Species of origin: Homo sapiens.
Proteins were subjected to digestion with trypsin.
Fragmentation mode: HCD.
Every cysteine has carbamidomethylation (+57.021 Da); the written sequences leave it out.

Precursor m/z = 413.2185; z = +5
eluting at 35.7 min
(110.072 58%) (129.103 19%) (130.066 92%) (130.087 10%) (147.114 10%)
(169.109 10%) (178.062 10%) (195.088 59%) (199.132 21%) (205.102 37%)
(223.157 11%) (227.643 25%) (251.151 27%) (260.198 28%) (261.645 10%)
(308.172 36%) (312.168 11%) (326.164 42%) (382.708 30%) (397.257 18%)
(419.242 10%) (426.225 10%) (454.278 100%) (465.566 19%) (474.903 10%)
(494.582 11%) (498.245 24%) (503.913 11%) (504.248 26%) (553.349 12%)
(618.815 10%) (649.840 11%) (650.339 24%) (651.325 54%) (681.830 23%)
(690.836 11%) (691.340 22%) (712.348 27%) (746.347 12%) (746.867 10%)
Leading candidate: HRDLELSGDRGWSVGHLK
Assignment confidence: 99%
Mods: none
Elemental formula: C89H140N30O27
Bond coverage: 12 of 17
From protein: Homocysteine-responsive endoplasmic reticulum-resident ubiquitin-like domain member 1 protein (HERPUD1, Q15011)
Residues: 21-38
Species: Homo sapiens
Annotation: 147.114 y1, 260.198 y2, 397.257 y3, 199.132 y3++, 454.278 y4, 227.643 y4++, 553.349 y5, 649.840 y12++, 205.102 b3++, 261.645 b4++, 651.325 b5, 326.164 b5++, 382.708 b6++, 426.225 b7++, 618.815 b11++, 474.903 b12+++, 503.913 b13+++, 129.103 y1-H2O, 130.087 y1-NH3, 195.088 int(GH), 223.157 int(HL-CO), 251.151 int(HL), 308.172 int(GHL), 110.072 immonium H